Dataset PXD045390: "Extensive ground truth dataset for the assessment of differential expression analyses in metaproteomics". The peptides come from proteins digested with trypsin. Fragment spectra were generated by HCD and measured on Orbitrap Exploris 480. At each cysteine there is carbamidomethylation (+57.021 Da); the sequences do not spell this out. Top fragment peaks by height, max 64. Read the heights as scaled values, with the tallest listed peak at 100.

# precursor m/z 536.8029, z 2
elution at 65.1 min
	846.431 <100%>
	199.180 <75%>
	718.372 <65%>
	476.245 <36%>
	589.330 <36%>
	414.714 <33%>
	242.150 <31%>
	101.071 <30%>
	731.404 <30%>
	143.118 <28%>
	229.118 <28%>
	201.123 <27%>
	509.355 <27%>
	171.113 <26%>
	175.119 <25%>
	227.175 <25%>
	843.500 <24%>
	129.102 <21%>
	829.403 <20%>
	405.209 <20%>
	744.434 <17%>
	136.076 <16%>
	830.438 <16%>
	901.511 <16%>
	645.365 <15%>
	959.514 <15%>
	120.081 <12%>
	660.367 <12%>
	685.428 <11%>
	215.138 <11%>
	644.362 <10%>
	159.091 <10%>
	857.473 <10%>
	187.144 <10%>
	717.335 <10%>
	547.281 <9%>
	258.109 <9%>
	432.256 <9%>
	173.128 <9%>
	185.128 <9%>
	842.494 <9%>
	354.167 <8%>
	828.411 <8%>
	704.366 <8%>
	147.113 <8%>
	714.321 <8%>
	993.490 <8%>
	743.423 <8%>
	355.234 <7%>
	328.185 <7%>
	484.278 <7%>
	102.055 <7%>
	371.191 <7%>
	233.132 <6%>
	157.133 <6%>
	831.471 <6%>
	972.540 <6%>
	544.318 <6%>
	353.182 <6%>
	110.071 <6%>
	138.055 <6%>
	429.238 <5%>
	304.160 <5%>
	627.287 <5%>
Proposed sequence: LLQELATER
Chance of being right: 0.99
Mods: none; Monoisotopic mass: 1071.5924 Da; Precursor mass error: -1.1 ppm; Explained intensity: 52%; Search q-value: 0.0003
Peak labels:
101.071 → Imm-Q
102.055 → Imm-E
157.133 → int LA-CO
175.119 → y1
185.128 → int LA
199.180 → a2
227.175 → b2
242.150 → int LQ
258.109 → int QE
304.160 → y2
353.182 → int LQE-H2O
355.234 → b3
371.191 → int LQE
405.209 → y3
414.714 → y7-H2O++
476.245 → y4
484.278 → b4
589.330 → y5
718.372 → y6
829.403 → y7-NH3
846.431 → y7
959.514 → y8